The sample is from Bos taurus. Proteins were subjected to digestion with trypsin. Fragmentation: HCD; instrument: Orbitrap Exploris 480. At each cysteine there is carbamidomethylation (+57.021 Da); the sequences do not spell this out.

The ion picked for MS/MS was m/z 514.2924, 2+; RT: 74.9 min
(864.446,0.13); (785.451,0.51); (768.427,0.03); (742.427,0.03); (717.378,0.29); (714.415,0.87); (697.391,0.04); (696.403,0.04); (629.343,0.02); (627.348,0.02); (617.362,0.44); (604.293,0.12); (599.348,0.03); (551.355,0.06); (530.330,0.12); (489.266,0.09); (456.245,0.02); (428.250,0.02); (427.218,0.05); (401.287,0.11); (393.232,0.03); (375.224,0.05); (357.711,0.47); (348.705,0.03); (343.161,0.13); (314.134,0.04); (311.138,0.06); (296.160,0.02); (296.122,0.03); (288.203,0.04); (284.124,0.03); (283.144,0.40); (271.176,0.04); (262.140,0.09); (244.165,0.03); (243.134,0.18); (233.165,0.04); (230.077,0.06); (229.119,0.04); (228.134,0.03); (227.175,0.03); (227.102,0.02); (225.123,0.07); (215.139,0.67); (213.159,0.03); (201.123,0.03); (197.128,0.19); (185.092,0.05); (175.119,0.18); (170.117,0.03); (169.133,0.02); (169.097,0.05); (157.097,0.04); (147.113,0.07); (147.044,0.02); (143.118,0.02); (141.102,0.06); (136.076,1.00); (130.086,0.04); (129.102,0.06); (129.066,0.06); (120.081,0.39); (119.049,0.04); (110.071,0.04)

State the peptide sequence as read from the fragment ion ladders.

Charge 2+ and m/z 514.2924 put the neutral mass of the precursor at 1026.570 Da.

y ladder from the C-terminus, baseline water + proton = 19.018:
y1 175.119: +156.101 = R
y2 288.203: +113.084 = L/I
y3 401.287: +113.084 = L/I
y4 530.330: +129.043 = E
y5 617.362: +87.032 = S
y6 714.415: +97.053 = P
y7 785.451: +71.036 = A
MH+ exceeds the last y ion by 242.13, corresponding to a gap, perhaps E + L/I, or K + N

Result: <gap 242.13>APSELLR, incomplete where a mass is shown. Any L could be I.

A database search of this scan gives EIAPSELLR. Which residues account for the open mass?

The gap of 242.13 is EI, calculated 242.127.
Its calculated mass is 1026.571 Da, and the precursor gives 1026.570.

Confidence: 99%
Peak assignments:
internal AP-CO	141.102
internal PS-CO	157.097
internal AP	169.097
y1	175.119
internal PS	185.092
a2	215.139
b2-H2O	225.123
internal LL	227.175
b2	243.134
y2-NH3	271.176
y2	288.203
internal PSE-H2O	296.122
b3-H2O	296.160
internal PSE	314.134
y6-H2O^2	348.705
y6^2	357.711
y7^2	393.232
y3	401.287
internal PSEL	427.218
y4	530.330
y5-H2O	599.348
y5	617.362
y6-H2O	696.403
y6-NH3	697.391
y6	714.415
y7-NH3	768.427
y7	785.451